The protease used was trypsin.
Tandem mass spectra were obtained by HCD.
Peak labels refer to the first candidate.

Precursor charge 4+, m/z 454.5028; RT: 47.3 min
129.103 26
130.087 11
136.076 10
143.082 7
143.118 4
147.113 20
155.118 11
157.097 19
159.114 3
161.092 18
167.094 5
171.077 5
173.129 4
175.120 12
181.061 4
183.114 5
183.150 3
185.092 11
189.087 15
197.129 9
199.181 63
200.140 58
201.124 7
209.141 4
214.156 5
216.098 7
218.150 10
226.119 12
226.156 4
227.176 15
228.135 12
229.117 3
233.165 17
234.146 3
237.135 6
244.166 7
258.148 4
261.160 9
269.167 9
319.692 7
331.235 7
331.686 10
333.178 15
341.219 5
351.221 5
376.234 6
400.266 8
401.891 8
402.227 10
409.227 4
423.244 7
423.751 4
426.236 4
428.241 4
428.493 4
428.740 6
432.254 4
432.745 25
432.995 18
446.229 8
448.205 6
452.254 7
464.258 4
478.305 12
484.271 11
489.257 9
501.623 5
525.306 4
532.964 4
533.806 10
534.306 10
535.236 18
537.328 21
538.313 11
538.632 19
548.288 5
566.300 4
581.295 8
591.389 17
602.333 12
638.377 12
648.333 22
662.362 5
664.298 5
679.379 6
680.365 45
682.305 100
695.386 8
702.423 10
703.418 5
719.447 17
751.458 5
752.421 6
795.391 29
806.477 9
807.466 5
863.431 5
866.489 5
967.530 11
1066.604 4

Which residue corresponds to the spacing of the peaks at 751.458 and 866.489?
With a residue mass of 115.027, aspartate (D) matches the gap of 115.031.

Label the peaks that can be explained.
[(129.103, "y1-H2O"), (130.087, "y1-NH3"), (147.113, "y1"), (157.097, "a2"), (185.092, "b2"), (226.156, "y2-H2O"), (244.166, "y2"), (269.167, "y4 2+"), (319.692, "y5 2+"), (376.234, "y6 2+"), (400.266, "y3"), (401.891, "y10 3+"), (402.227, "y10 3+ iso1"), (426.236, "b4"), (432.745, "y15 4+"), (432.995, "y15 4+ iso1"), (484.271, "y8 2+"), (501.623, "y13 3+"), (533.806, "y9 2+"), (534.306, "y9 2+ iso1"), (537.328, "y4"), (602.333, "y10 2+"), (638.377, "y5"), (695.386, "y12 2+"), (751.458, "y6"), (866.489, "y7"), (967.530, "y8"), (1066.604, "y9")]

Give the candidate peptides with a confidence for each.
{"SPQLSVHVTDLTHRPK": "99%"}